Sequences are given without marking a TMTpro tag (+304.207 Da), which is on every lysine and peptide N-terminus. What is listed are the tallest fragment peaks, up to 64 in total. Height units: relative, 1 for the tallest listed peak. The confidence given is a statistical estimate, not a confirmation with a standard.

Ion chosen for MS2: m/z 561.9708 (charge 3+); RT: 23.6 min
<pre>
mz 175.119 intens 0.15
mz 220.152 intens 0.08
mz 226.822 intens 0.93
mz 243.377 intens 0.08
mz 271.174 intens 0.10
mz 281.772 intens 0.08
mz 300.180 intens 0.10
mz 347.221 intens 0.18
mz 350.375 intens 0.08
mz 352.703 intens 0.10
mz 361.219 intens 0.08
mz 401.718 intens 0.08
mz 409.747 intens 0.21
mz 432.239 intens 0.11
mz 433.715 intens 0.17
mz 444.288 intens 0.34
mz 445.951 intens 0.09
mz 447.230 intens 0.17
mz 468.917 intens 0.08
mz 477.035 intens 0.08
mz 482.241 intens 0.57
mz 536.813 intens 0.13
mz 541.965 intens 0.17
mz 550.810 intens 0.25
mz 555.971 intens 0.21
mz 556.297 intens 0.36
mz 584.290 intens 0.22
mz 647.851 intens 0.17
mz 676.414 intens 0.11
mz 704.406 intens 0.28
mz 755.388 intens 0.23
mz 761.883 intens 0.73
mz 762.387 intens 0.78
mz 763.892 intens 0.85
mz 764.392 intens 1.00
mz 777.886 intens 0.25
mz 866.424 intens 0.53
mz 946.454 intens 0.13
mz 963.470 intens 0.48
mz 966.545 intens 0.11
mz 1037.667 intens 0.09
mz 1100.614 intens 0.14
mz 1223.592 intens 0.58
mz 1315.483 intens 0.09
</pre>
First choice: RPYPPGQHGQSR [very strong]
Error: -1.2 ppm
Share of listed intensity explained: 42%
Cleavages seen: 7 of 11
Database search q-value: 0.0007
From protein: Small ribosomal subunit protein uS4A (rpsD1, Q6MJ35)
Residues: 36-47
Protein's organism: Bdellovibrio bacteriovorus
Residues whose order the peaks leave open: P2-Y3, P5-Q7, Q10-S11
Ions assigned: 175.119 y1, 271.174 b2-NH3(2+), 352.703 b3-NH3(2+), 361.219 b3(2+), 409.747 b4(2+), 433.715 y8(2+), 447.230 y4, 482.241 y9(2+), 550.810 b7(2+), 555.971 precursor-H2O(3+), 556.297 precursor-NH3(3+), 584.290 y5, 647.851 b9(2+), 704.406 b3-NH3, 866.424 y8, 946.454 y9-NH3, 963.470 y9, 1100.614 b7, 1223.592 y11

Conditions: The sample was sourced from Bdellovibrio bacteriovorus HD100. Recorded for this sample: strain: HD100 and K-12 MG1655; material: cell pellet; genotype: wild type; medium: Ca/HEPES buffer. The protease here was trypsin. The mass spectrometer was Orbitrap Fusion Lumos.